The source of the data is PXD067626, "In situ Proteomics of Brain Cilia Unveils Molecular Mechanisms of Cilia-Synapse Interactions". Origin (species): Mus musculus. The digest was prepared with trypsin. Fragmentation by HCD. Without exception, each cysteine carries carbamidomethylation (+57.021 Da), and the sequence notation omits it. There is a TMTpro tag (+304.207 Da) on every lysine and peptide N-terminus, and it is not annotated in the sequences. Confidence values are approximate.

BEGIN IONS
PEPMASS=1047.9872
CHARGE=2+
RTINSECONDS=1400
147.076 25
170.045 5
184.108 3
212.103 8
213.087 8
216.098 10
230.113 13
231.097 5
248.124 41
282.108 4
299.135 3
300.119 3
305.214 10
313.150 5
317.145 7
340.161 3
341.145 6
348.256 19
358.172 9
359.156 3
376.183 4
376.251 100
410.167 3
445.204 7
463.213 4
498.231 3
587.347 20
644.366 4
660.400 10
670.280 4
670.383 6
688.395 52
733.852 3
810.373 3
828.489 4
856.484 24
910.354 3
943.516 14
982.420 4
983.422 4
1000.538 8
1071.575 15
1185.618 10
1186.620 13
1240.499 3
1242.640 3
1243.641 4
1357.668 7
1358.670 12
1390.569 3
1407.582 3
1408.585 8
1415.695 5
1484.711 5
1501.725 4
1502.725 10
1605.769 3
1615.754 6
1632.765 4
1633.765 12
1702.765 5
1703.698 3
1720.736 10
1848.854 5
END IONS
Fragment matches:
mz,ion
376.25,b1
688.40,b4
248.12,y2
147.08,y1
856.48,b6
587.35,b3
348.26,a1
1071.58,b9
943.52,b7
1186.62,b10 iso1
230.11,y2-H2O
660.40,a4
216.10,int. NT
1185.62,b10
305.21,whole tag
358.17,y3-H2O
212.10,int. PN
1000.54,b8
317.15,int. SQT
445.20,y4-H2O
1357.67,b12
670.38,b4-H2O
231.10,y2-NH3
1702.77,b16-NH3
313.15,int. PNT
1501.73,b14
1243.64,b11 iso1
463.21,y4
376.18,y3
828.49,a6
1632.77,b15
1407.58,y15
1242.64,b11
910.35,y9
184.11,int. PN-CO
299.14,int. SQT-H2O
359.16,y3-NH3
498.23,int. PASGAN
Likeliest peptide: APNTPASGANGDGSMSQTQ, 0.99
Modifications: only the fixed ones; Precursor error: -0.5 ppm; Explained intensity: 78%; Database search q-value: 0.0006; Source protein: Protease 1 (P15636); Position in protein: 287-305; Species: Achromobacter lyticus; Neutral mass: 2093.960 Da; Order taken from the database: P2-N3, P5-A6, G13-S14